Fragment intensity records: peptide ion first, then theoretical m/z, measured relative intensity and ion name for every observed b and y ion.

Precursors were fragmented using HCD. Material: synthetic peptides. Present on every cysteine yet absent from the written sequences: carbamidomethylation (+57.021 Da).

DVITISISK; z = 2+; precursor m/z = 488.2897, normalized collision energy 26
147.113 2.0 "y(1)+"
215.103 45.0 "b(2)+"
234.145 7.0 "y(2)+"
328.187 7.0 "b(3)+"
347.229 4.0 "y(3)+"
381.242 12.0 "y(7)++"
429.234 3.0 "b(4)+"
434.261 13.0 "y(4)+"
547.345 24.0 "y(5)+"
648.393 79.0 "y(6)+"
761.477 100.0 "y(7)+"

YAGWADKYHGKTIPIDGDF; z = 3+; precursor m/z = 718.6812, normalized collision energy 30
166.086 100.0 "y(1)+"
235.108 58.0 "b(2)+"
281.113 35.0 "y(2)+"
292.129 19.0 "b(3)+"
338.135 4.0 "y(3)+"
453.162 8.0 "y(4)+"
478.208 8.0 "b(4)+"
546.749 2.0 "b(9)++"
549.246 5.0 "b(5)+"
566.246 2.0 "y(5)+"
600.306 1.0 "y(11)++"
639.307 4.0 "b(11)++"
663.298 56.0 "y(6)+"
681.838 2.0 "y(12)++"
689.831 8.0 "b(12)++"
745.886 4.0 "y(13)++"
746.373 25.0 "b(13)++"
776.383 4.0 "y(7)+"
794.899 6.0 "b(14)++"
803.399 3.0 "y(14)++"
838.918 8.0 "y(15)++"
851.441 10.0 "b(15)++"
908.954 11.0 "b(16)++"
931.957 2.0 "y(16)++"
937.465 7.0 "b(17)++"
955.431 5.0 "b(8)+"
960.468 25.0 "y(17)++"
994.979 22.0 "b(18)++"
995.987 22.0 "y(18)++"
1062.547 6.0 "y(10)+"
1092.490 4.0 "b(9)+"
1199.605 4.0 "y(11)+"
1277.606 2.0 "b(11)+"
1362.669 2.0 "y(12)+"
1491.738 7.0 "b(13)+"

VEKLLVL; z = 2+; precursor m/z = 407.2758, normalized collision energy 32
132.102 100.0 "y(1)+"
229.118 25.0 "b(2)+"
231.170 27.0 "y(2)+"
344.254 3.0 "y(3)+"
357.213 30.0 "b(3)+"
470.297 59.0 "b(4)+"
583.381 74.0 "b(5)+"
585.433 23.0 "y(5)+"
682.450 15.0 "b(6)+"
714.476 16.0 "y(6)+"

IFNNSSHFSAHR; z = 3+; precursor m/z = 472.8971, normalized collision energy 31
175.119 32.0 "y(1)+"
261.160 14.0 "b(2)+"
312.178 12.0 "y(2)+"
375.203 1.0 "b(3)+"
377.691 20.0 "y(6)++"
383.215 12.0 "y(3)+"
421.207 11.0 "y(7)++"
464.723 19.0 "y(8)++"
470.247 42.0 "y(4)+"
517.738 3.0 "b(9)++"
521.744 31.0 "y(9)++"
578.766 100.0 "y(10)++"
617.315 53.0 "y(5)+"
652.300 98.0 "y(11)++"
754.374 27.0 "y(6)+"
841.406 23.0 "y(7)+"
928.438 19.0 "y(8)+"
1042.481 8.0 "y(9)+"

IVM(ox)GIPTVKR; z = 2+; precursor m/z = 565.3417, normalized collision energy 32
175.119 15.0 "y(1)+"
213.160 16.0 "b(2)+"
300.695 3.0 "y(5)++"
303.214 3.0 "y(2)+"
360.195 9.0 "b(3)+"
417.217 16.0 "b(4)+"
459.266 22.0 "y(8)++"
508.800 12.0 "y(9)++"
530.301 3.0 "b(5)+"
600.383 100.0 "y(5)+"
713.467 5.0 "y(6)+"
770.488 41.0 "y(7)+"
917.524 30.0 "y(8)+"
1016.592 2.0 "y(9)+"

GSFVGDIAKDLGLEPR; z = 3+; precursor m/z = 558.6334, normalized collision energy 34
145.061 8.0 "b(2)+"
175.119 7.0 "y(1)+"
272.172 63.0 "y(2)+"
292.129 14.0 "b(3)+"
391.198 3.0 "b(4)+"
401.214 9.0 "y(3)+"
464.267 11.0 "y(8)++"
499.785 13.0 "y(9)++"
514.298 9.0 "y(4)+"
556.327 17.0 "y(10)++"
571.320 47.0 "y(5)+"
613.841 9.0 "y(11)++"
642.351 100.0 "y(12)++"
684.404 30.0 "y(6)+"
691.886 52.0 "y(13)++"
765.420 19.0 "y(14)++"
799.431 47.0 "y(7)+"
927.526 27.0 "y(8)+"
990.489 8.0 "b(10)+"
998.563 25.0 "y(9)+"
1111.647 4.0 "y(10)+"
1283.695 3.0 "y(12)+"

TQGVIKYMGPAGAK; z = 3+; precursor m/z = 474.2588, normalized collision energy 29
147.113 19.0 "y(1)+"
218.150 5.0 "y(2)+"
222.134 7.0 "y(5)++"
230.114 44.0 "b(2)+"
250.645 4.0 "y(6)++"
275.171 13.0 "y(3)+"
287.135 9.0 "b(3)+"
346.208 5.0 "y(4)+"
386.203 5.0 "b(4)+"
443.261 23.0 "y(5)+"
461.744 36.0 "y(9)++"
500.283 60.0 "y(6)+"
518.286 18.0 "y(10)++"
567.821 4.0 "y(11)++"
596.331 100.0 "y(12)++"
631.323 53.0 "y(7)+"
660.361 6.0 "y(13)++"
790.446 2.0 "b(7)+"
794.387 79.0 "y(8)+"
922.482 31.0 "y(9)+"
1035.566 9.0 "y(10)+"

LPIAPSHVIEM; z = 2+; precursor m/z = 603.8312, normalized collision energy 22
150.058 9.0 "y(1)+"
211.144 23.0 "b(2)+"
279.101 23.0 "y(2)+"
324.228 14.0 "b(3)+"
358.708 3.0 "b(7)++"
392.185 11.0 "y(3)+"
395.265 26.0 "b(4)+"
406.702 3.0 "y(7)++"
408.242 23.0 "b(8)++"
464.784 27.0 "b(9)++"
491.253 3.0 "y(4)+"
498.763 5.0 "y(9)++"
529.306 100.0 "b(10)++"
547.289 84.0 "y(10)++"
716.409 6.0 "b(7)+"
812.397 47.0 "y(7)+"
815.477 24.0 "b(8)+"
883.434 37.0 "y(8)+"
928.561 53.0 "b(9)+"
996.518 29.0 "y(9)+"
1057.604 14.0 "b(10)+"
1093.571 7.0 "y(10)+"

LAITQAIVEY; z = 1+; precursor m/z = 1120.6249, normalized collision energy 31
185.128 16.0 "b(2)+"
298.213 19.0 "b(3)+"
399.260 16.0 "b(4)+"
527.319 25.0 "b(5)+"
598.356 100.0 "b(6)+"
711.440 23.0 "b(7)+"
810.508 7.0 "b(8)+"

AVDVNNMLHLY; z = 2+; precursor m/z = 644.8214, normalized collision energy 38
171.113 71.0 "b(2)+"
182.081 35.0 "y(1)+"
286.140 100.0 "b(3)+"
295.165 12.0 "y(2)+"
432.224 79.0 "y(3)+"
545.308 16.0 "y(4)+"
676.349 9.0 "y(5)+"
790.392 8.0 "y(6)+"
904.435 23.0 "y(7)+"
1003.503 6.0 "y(8)+"
1118.530 17.0 "y(9)+"

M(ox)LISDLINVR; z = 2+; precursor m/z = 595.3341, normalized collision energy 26
175.119 5.0 "y(1)+"
261.127 59.0 "b(2)+"
274.187 3.0 "y(2)+"
374.211 78.0 "b(3)+"
388.230 15.0 "y(3)+"
461.243 5.0 "b(4)+"
465.274 2.0 "y(8)++"
501.314 14.0 "y(4)+"
576.270 5.0 "b(5)+"
614.398 14.0 "y(5)+"
689.354 4.0 "b(6)+"
729.425 16.0 "y(6)+"
802.438 2.0 "b(7)+"
816.457 100.0 "y(7)+"
929.541 64.0 "y(8)+"
1042.625 5.0 "y(9)+"

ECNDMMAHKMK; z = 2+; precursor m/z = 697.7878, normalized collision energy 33
147.113 53.7 "y(1)+"
278.153 92.5 "y(2)+"
290.081 58.2 "b(2)+"
404.123 6.0 "b(3)+"
406.248 73.1 "y(3)+"
438.716 9.0 "y(7)++"
496.230 11.9 "y(8)++"
519.150 17.9 "b(4)+"
543.307 76.1 "y(4)+"
553.251 17.9 "y(9)++"
559.215 6.0 "b(9)++"
614.344 89.6 "y(5)+"
624.735 28.4 "b(10)++"
633.267 53.7 "y(10)++"
650.191 7.5 "b(5)+"
745.385 77.6 "y(6)+"
852.268 4.5 "b(7)+"
876.425 68.7 "y(7)+"
989.327 13.4 "b(8)+"
991.452 58.2 "y(8)+"
1105.495 100.0 "y(9)+"
1117.422 20.9 "b(9)+"
1248.463 16.4 "b(10)+"